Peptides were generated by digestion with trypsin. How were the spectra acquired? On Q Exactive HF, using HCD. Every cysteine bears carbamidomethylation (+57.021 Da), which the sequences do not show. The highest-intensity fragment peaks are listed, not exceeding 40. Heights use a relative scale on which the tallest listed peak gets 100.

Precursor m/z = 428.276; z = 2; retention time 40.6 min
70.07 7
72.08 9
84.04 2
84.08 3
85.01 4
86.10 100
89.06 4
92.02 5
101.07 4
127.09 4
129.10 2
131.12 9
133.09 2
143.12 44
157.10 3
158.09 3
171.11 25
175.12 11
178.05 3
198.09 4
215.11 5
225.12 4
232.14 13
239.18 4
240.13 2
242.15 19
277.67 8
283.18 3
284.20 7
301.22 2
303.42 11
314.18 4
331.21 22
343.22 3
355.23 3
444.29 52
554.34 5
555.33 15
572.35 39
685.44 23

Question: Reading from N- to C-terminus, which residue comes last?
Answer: Arginine (R).

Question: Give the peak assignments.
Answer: 175.12 = y1; 232.14 = y2; 331.21 = y3; 444.29 = y4; 572.35 = y5; 685.44 = y6; 343.22 = y6 2+; 171.11 = b2; 284.20 = b3; 158.09 = y1-NH3; 215.11 = y2-NH3; 314.18 = y3-NH3; 555.33 = y5-NH3; 143.12 = a2; 129.10 = int. VG-CO; 157.10 = int. VG; 242.15 = int. LQ; 355.23 = int. LLQ; 72.08 = imm. V; 84.04 = imm. Q-NH3; 86.10 = imm. L/I; 101.07 = imm. Q

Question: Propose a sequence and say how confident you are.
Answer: GLLQLVGR, 99%

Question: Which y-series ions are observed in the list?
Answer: y1, y2, y3, y4, y5 and y6.